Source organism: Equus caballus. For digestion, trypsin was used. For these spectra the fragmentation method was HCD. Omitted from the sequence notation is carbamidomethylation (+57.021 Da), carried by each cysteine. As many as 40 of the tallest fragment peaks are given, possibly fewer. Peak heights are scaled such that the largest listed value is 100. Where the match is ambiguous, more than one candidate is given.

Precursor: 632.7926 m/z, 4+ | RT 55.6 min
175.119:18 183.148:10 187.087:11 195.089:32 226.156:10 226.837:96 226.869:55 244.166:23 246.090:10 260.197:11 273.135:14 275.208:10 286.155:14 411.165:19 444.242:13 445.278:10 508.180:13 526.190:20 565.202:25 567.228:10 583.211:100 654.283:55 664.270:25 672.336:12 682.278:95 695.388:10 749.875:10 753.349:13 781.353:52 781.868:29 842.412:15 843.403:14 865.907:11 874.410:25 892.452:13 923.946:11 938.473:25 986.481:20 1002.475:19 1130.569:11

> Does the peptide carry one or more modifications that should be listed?
Yes, report oxidation on M19.

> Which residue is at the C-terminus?
K = lysine.

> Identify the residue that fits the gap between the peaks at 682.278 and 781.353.
The step is 99.075; valine (V) has residue mass 99.068 and matches it.

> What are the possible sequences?
HGTDDGVVWMNWKGSWYSM(ox)KK (0.95)

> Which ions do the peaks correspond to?
583.21 = b6, 682.28 = b7, 654.28 = a7, 781.35 = b8, 195.09 = b2, 664.27 = b7-18, 874.41 = y13^2+, 938.47 = y8-64, 565.20 = b6-18, 526.19 = b5, 411.17 = b4, 1002.48 = y8, 842.41 = y13-64^2+, 286.16 = internal-VW, 753.35 = a8, 508.18 = b5-18, 672.34 = y5, 923.95 = y14^2+, 865.91 = y13-17^2+, 1130.57 = y9, 275.21 = y2, 445.28 = y4-64, 246.09 = internal-MN